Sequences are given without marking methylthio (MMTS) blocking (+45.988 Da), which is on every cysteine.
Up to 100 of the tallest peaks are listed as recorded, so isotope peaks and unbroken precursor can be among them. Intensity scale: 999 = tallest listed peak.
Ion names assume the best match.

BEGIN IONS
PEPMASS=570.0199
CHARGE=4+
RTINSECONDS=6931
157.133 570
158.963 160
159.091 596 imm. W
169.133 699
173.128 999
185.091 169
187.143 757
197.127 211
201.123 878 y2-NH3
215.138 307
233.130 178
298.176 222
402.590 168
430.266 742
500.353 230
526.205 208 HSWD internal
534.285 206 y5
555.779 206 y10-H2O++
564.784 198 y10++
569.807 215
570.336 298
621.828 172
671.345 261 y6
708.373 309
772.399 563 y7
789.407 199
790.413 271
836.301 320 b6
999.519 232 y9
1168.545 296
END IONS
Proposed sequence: YM(ox)HSWDLSLENLTHSQTAK
Match confidence: probable, 90%
Calculated monoisotopic mass: 2276.0532 Da | Mass error: -1.2 ppm | Protein match: U3 small nucleolar RNA-associated protein 18 (UTP18, P40362) | Position in protein: 320-338 | Protein's organism: Saccharomyces cerevisiae | Precursor neutral mass: 2276.050 Da

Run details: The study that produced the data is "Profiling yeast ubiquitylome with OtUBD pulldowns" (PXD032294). Sample from Saccharomyces cerevisiae. Sample details: material: whole cell lysate, affinity pulldown eluate; medium: YPD; time: mid-exponential phase. The peptides result from digestion with trypsin. Measured on Q Exactive.